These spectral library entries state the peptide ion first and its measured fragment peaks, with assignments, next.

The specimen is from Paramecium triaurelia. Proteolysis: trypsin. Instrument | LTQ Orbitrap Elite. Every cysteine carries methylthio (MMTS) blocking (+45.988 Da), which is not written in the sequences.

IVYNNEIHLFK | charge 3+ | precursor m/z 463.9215
110.071 ... 7 "immonium H" / 120.080 ... 10 "immonium F" / 129.101 ... 12 "y_1-H2O" / 136.075 ... 94 "immonium Y" / 147.108 ... 23 / 185.164 ... 100 "a_2"
213.160 ... 32 "b_2" / 223.138 ... 7 / 233.107 ... 18 / 235.144 ... 25 "internal-VY-CO" / 248.159 ... 11 / 251.150 ... 12 "internal-IH"
261.093 ... 13 / 263.140 ... 9 "internal-VY" / 278.113 ... 23 "internal-YN" / 294.181 ... 25 "y_2" / 407.267 ... 18 "y_3" / 435.204 ... 6
450.750 ... 7 "y_7++" / 490.747 ... 6 / 499.259 ... 10 "y_8-NH3++" / 507.772 ... 20 "y_8++" / 521.196 ... 8 "internal-YNNE" / 544.324 ... 37 "y_4"
572.282 ... 7 / 580.791 ... 23 "y_9-NH3++" / 589.303 ... 52 "y_9++" / 607.312 ... 8 / 638.835 ... 10 "y_10++" / 657.409 ... 25 "y_5"
721.360 ... 8 / 771.342 ... 9 / 786.451 ... 18 "y_6" / 868.430 ... 8 / 900.495 ... 55 "y_7" / 997.511 ... 15 "y_8-NH3"
1014.538 ... 58 "y_8" / 1025.504 ... 26 / 1031.495 ... 8 / 1177.605 ... 8 "y_9"
Chance of being right: 99%

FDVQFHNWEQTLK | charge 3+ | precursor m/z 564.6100
110.070 ... 5 "immonium H" / 120.080 ... 100 "immonium F" / 130.076 ... 5 / 147.112 ... 11 "y_1" / 185.164 ... 4 / 187.107 ... 5
217.096 ... 12 / 219.148 ... 19 / 228.133 ... 7 "internal-VQ" / 235.107 ... 27 "a_2" / 247.143 ... 9 / 260.196 ... 6 "y_2"
263.102 ... 27 "b_2" / 285.132 ... 5 "internal-FH" / 320.109 ... 12 / 343.160 ... 7 "internal-DVQ" / 361.207 ... 15 / 391.191 ... 5
489.303 ... 5 "y_4" / 506.218 ... 9 / 528.267 ... 14 "y_8++" / 601.801 ... 20 "y_9++" / 618.346 ... 6 "y_5" / 653.289 ... 24
657.320 ... 24 "y_10-NH3++" / 665.831 ... 16 "y_10++" / 706.859 ... 5 / 715.364 ... 53 "y_11++" / 764.365 ... 12 / 766.371 ... 16
772.878 ... 68 "y_12++" / 804.428 ... 11 "y_6" / 816.494 ... 4 / 880.416 ... 38 / 916.510 ... 14 / 918.466 ... 22 "y_7"
1027.484 ... 10 / 1055.530 ... 18 "y_8" / 1184.547 ... 5 / 1202.596 ... 15 "y_9"
Chance of being right: 99%

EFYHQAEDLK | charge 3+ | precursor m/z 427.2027
102.054 ... 11 "a_1" / 110.070 ... 15 "immonium H" / 120.080 ... 42 "immonium F" / 129.100 ... 25 "y_1-H2O" / 130.079 ... 13 / 136.075 ... 43 "immonium Y"
147.112 ... 33 "y_1" / 166.060 ... 6 / 175.080 ... 6 / 186.091 ... 6 / 231.112 ... 100 / 242.185 ... 7 "y_2-H2O"
249.121 ... 16 "a_2" / 260.196 ... 80 "y_2" / 266.123 ... 7 "internal-HQ" / 273.134 ... 10 "internal-YH-CO" / 284.102 ... 9 / 301.129 ... 42 "internal-YH"
330.150 ... 6 / 375.223 ... 15 "y_3" / 403.195 ... 21 / 411.712 ... 9 "y_7-H2O++" / 418.221 ... 61 / 420.714 ... 52 "y_7++"
429.188 ... 10 "internal-YHQ" / 484.726 ... 6 / 486.256 ... 10 "y_4-H2O" / 493.733 ... 31 "y_8-NH3++" / 502.246 ... 46 "y_8++" / 504.267 ... 16 "y_4"
531.235 ... 8 / 546.194 ... 8 / 559.230 ... 13 "b_4-H2O" / 575.298 ... 17 "y_5" / 581.231 ... 17 / 686.317 ... 26
703.363 ... 28 "y_6" / 727.270 ... 12 / 744.294 ... 19 / 758.325 ... 11 "b_6-H2O"
Chance of being right: 99%

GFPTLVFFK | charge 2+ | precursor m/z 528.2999
120.080 ... 21 "immonium F" / 130.083 ... 2 / 147.112 ... 5 "y_1" / 171.112 ... 8 "internal-PT-CO" / 177.102 ... 54 "a_2" / 181.097 ... 3 "internal-PT-H2O"
199.107 ... 9 "internal-PT" / 205.097 ... 7 "b_2" / 215.138 ... 1 "internal-TL" / 247.124 ... 1 / 276.171 ... 1 "y_2-H2O" / 294.181 ... 14 "y_2"
312.191 ... 7 "internal-PTL" / 314.207 ... 2 "internal-TLV" / 360.228 ... 2 "internal-LVF" / 383.262 ... 4 / 411.260 ... 9 "internal-PTLV" / 417.249 ... 2 "y_7-H2O++"
426.254 ... 100 "y_7++" / 441.249 ... 16 "y_3" / 459.260 ... 1 "internal-FPTL" / 461.275 ... 1 "internal-TLVF" / 530.334 ... 3 / 540.318 ... 14 "y_4"
558.329 ... 8 "internal-PTLVF" / 653.402 ... 24 "y_5" / 677.403 ... 2 / 687.385 ... 1 / 705.397 ... 4 "internal-PTLVFF" / 736.439 ... 2 "y_6-H2O"
754.450 ... 39 "y_6" / 764.435 ... 9 / 833.492 ... 4 "y_7-H2O" / 851.503 ... 49 "y_7"
Chance of being right: 99%